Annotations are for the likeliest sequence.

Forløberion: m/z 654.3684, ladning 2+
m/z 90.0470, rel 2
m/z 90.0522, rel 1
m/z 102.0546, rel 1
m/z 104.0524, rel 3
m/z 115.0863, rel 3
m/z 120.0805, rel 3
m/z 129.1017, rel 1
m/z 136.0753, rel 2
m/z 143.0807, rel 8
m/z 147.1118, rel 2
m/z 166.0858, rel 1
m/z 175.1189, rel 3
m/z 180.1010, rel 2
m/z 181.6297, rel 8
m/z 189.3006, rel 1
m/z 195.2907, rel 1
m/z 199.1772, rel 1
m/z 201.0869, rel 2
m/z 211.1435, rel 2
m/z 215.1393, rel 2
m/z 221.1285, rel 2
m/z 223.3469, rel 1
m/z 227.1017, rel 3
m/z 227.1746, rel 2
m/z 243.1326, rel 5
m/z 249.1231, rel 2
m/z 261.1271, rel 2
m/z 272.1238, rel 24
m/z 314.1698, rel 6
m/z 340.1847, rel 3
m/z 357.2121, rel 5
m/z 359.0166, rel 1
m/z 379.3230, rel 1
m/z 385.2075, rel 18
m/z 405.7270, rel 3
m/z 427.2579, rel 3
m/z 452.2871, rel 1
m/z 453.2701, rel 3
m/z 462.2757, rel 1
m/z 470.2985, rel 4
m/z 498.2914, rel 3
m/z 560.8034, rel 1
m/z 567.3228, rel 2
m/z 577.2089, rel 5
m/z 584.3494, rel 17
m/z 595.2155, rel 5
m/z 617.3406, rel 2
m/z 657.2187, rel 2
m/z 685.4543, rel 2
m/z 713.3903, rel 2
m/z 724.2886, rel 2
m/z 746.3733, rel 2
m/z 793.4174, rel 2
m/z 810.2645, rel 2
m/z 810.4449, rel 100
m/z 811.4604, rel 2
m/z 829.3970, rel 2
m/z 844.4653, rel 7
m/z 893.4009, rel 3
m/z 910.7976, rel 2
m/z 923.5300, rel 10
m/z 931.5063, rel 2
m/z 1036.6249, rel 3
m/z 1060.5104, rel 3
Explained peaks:
102.0546: immonium E
115.0863: a2
143.0807: b2
175.1189: y1
201.0869: AE internal
211.1435: LP internal
215.1393: EL-28 internal
227.1017: PE internal
227.1746: LL internal
243.1326: EL internal
272.1238: b3
314.1698: AEL internal
340.1847: LPE internal
357.2121: a4
385.2075: b4
405.7270: y7^2+
427.2579: AELL internal
453.2701: ELLP internal
470.2985: a5
498.2914: b5
567.3228: y5-17
584.3494: y5
713.3903: y6
793.4174: y7-17
810.4449: y7
923.5300: y8
ID: AAELLPEPALQR (very strong, 99%)
Formula: C58H98N16O18
Matched intensity: 73%
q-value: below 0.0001
Residues the ladder does not order: P8-Q11

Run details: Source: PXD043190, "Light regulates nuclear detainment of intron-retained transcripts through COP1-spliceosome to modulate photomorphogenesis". This one is from Arabidopsis thaliana. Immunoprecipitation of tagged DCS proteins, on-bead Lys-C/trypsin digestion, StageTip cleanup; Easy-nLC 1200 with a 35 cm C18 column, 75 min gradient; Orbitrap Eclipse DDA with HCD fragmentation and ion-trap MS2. The sample: genotype: DCS2 overexpression (YFP tag); treatment: immunoprecipitation bait DCS2 (YFP tag). Enzyme used for proteolysis: trypsin. The method of fragmentation was HCD.